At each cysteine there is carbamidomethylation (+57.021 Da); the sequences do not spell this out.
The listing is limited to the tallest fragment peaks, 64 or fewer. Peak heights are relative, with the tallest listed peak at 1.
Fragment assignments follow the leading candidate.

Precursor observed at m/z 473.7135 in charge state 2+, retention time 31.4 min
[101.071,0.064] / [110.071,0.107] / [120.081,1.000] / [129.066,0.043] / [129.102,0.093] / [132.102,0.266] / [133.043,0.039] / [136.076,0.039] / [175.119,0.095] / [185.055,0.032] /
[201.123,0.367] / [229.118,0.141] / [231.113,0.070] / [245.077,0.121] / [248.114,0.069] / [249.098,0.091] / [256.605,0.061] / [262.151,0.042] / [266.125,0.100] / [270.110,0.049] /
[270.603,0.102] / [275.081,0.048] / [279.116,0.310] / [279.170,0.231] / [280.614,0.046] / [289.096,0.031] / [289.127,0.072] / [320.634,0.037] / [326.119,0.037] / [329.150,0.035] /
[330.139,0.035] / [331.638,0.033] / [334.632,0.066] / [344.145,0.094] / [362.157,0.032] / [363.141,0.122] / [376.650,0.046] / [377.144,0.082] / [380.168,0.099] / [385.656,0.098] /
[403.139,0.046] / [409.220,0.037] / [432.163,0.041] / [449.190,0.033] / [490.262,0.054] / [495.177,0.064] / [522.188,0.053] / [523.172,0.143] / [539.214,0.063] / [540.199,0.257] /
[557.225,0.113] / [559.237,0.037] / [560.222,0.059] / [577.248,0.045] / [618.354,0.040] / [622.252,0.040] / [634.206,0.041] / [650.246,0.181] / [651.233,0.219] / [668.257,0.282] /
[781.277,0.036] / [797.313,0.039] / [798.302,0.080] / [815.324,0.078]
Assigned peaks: 120.081 [immonium F]; 668.257 [b5]; 132.102 [y1]; 540.199 [b4]; 279.170 [y2]; 651.233 [b5-NH3]; 650.246 [b5-H2O]; 523.172 [b4-NH3]; 363.141 [b3-NH3]; 110.071 [immonium H]; 270.603 [b4^2]; 266.125 [b2]; 380.168 [b3]; 249.098 [b2-NH3]; 798.302 [b6-NH3]; 815.324 [b6]; 248.114 [b2-H2O]; 334.632 [b5^2]; 101.071 [a1]; 522.188 [b4-H2O]; 275.081 [internal NC]; 403.139 [internal NCQ]; 797.313 [b6-H2O]; 133.043 [immonium C(cam)]; 326.119 [b5-NH3^2]; 362.157 [b3-H2O]; 289.096 [internal CQ]
Rank 1: QHNCQFL
Reliability: almost certain
Molecular formula: C40H59N13O12S
Error: -0.3 ppm
Matched intensity: 59%
Neutral mass: 945.412 Da
Peptide ends: one end was not made by the enzyme
Residues the ladder does not order: Q1-H2

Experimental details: Derived from Homo sapiens. Protein digestion was performed with trypsin. The measurements used Orbitrap Fusion Lumos as the mass spectrometer and HCD for fragmentation.